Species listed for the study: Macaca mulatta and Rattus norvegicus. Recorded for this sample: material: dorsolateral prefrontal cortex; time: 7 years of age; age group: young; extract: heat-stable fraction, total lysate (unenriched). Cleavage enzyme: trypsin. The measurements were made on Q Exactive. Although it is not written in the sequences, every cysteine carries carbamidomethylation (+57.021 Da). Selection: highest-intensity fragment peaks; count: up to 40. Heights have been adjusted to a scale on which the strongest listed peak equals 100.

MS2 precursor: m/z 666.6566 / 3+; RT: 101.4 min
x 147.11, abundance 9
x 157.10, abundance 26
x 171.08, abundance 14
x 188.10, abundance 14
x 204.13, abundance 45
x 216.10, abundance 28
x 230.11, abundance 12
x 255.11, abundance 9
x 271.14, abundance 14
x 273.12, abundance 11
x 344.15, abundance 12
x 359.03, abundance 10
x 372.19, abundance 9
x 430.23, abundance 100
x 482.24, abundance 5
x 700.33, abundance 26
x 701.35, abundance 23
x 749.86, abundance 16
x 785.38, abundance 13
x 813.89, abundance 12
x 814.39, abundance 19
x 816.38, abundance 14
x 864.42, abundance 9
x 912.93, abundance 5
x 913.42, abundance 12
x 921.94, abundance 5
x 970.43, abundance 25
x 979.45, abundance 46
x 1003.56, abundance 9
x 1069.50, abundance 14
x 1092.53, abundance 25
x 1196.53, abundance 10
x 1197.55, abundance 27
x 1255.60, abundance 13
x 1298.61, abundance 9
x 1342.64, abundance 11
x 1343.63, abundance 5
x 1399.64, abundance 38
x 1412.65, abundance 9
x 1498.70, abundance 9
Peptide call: GVNTGAVGSYIYDRDPEGK, probability 0.99
Molecular formula: C86H132N24O31
Share of listed intensity explained: 78%
Bonds covered: 14 of 18
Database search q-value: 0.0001
Taxon: Macaca mulatta
Observed mass: 1996.948 Da
Order not shown by the fragments: G1-V2, G8-S9, R14-D15, P16-E17
Assigned peaks:
| m/z | ion |
|---|---|
| 147.11 | y1 |
| 157.10 | b2 |
| 188.10 | internal NT-CO |
| 204.13 | y2 |
| 216.10 | internal NT |
| 230.11 | internal TGA |
| 255.11 | internal NTG-H2O |
| 271.14 | b3 |
| 273.12 | internal NTG |
| 344.15 | internal NTGA |
| 372.19 | b4 |
| 430.23 | y4 |
| 482.24 | b6-H2O |
| 700.33 | y12++ |
| 701.35 | y6 |
| 749.86 | y13++ |
| 785.38 | y14++ |
| 813.89 | y15++ |
| 814.39 | y15++ isotope |
| 816.38 | y7 |
| 864.42 | y16++ |
| 912.93 | y17-NH3++ |
| 979.45 | y8 |
| 1092.53 | y9 |
| 1255.60 | y10 |
| 1399.64 | y12 |
| 1498.70 | y13 |